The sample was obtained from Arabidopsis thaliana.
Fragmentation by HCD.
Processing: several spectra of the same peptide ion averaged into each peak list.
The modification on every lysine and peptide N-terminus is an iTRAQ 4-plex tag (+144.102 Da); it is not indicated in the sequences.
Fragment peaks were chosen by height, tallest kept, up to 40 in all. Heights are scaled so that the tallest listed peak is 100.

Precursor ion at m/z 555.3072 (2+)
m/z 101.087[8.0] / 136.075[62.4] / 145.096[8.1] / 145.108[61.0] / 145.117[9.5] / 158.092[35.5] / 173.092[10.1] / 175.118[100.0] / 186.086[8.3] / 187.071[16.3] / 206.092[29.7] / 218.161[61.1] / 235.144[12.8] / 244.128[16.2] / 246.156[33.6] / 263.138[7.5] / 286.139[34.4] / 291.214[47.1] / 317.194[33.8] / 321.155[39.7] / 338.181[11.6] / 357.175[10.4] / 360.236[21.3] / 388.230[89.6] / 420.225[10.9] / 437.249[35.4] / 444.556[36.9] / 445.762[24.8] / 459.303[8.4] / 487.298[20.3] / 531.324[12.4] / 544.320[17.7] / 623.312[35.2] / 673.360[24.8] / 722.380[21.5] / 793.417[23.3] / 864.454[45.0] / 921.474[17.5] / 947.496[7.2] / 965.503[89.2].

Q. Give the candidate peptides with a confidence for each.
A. TAAVGEVYR (0.99)

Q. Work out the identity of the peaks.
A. y1 175.118 | y2 338.181 | y3 437.249 | y5 623.312 | y6 722.380 | y7 793.417 | y8 864.454 | b1 246.156 | b2 317.194 | b3 388.230 | b4 487.298 | b5 544.320 | b6 673.360 | y1-NH3 158.092 | y2-NH3 321.155 | y3-NH3 420.225 | a1 218.161 | a3 360.236 | a4 459.303 | int GE 187.071 | int VY-CO 235.144 | int VY 263.138 | int VGE 286.139 | int AVGE 357.175 | imm(Y) 136.075 | intact tag 145.108

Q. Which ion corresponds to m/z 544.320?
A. The identity of the m/z 544.320 peak is b5: the first 5 residues (TAAVG), charge 1+.

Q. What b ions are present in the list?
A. b1, b2, b3, b4, b5 and b6.

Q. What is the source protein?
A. Mitochondrial outer membrane protein porin 2 (VDAC2, Q9FJX3), residues 196 to 204.

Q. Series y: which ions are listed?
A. y1, y2, y3, y5, y6, y7 and y8.